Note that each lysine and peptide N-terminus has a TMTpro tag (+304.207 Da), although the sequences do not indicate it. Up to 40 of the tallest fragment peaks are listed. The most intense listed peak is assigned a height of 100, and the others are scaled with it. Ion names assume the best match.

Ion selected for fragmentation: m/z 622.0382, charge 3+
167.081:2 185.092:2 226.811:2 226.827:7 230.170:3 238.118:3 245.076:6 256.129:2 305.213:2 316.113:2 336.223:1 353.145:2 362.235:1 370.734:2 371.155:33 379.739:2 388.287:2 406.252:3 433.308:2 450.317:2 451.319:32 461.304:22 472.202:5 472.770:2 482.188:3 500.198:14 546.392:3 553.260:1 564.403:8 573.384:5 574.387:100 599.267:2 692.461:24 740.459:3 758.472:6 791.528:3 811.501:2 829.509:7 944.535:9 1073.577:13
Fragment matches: 451.319 y1 +K; 564.403 y2 +L; 692.461 y4 +AG; 791.528 y5 +V; 362.235 b1 +G; 461.304 b2 +V; 574.387 b3 +I; 758.472 b5 +PS; 829.509 b6 +A; 944.535 b7 +D; 1073.577 b8 +E; 740.459 b5-H2O; 811.501 b6-H2O; 433.308 a2; 546.392 a3; 167.081 internal-PS-H2O; 185.092 internal-PS; 238.118 internal-PSA-H2O; 245.076 internal-DE; 256.129 internal-PSA; 316.113 internal-ADE; 371.155 internal-PSAD; 500.198 internal-PSADE; 599.267 internal-PSADEV; 305.213 whole tag
Peptide: GVIPSADEVAGLK 0.99
PTMs: only the fixed ones; Molecular formula: C71[13C]14H144N16[15N]4O25; Intensity explained: 88%; Protein: ATP-dependent RNA helicase (deaD, Q6MN50); Order not fixed by the main ion series: P4-S5, A10-G11

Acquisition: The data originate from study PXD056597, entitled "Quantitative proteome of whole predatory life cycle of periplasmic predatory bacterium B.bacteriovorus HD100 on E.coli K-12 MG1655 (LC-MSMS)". Sample organism: Bdellovibrio bacteriovorus HD100. The sample: strain: HD100 and K-12 MG1655; material: cell pellet; genotype: wild type; medium: Ca/HEPES buffer. Proteolytic enzyme: trypsin. Instrument: Orbitrap Fusion Lumos.